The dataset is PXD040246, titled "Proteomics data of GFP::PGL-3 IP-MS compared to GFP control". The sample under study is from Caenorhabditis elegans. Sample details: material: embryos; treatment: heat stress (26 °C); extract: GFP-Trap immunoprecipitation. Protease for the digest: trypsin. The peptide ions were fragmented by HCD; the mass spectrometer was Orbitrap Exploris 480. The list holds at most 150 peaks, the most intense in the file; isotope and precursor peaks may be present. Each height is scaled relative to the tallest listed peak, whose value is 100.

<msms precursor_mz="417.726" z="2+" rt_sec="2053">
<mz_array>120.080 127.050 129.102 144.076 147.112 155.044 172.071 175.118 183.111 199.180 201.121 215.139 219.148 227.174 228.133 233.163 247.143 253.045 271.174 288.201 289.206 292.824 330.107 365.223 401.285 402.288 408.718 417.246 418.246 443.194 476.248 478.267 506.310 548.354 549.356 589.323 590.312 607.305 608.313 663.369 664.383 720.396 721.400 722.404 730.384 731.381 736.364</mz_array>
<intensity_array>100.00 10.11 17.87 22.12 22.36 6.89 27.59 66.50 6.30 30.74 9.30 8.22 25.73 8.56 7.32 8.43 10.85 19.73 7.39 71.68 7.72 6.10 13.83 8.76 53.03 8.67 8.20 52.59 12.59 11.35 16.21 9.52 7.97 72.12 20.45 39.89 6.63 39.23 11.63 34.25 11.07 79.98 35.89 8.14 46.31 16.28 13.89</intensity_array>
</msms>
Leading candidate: NGDFLLR
Conf.: 0.99
PTMs: none; Chemical formula: C37H59N11O11; Bond coverage: 6 of 6; Order taken from the database: none
What each peak is:
175.118  y1
288.201  y2
401.285  y3
548.354  y4
663.369  y5
720.396  y6
172.071  b2
271.174  y2-NH3
155.044  b2-NH3
144.076  a2
408.718  prec-H2O++
199.180  internal LL-CO
227.174  internal LL
120.080  imm F
289.206  y2 13C
402.288  y3 13C
549.356  y4 13C
721.400  y6 13C
722.404  y6 13C2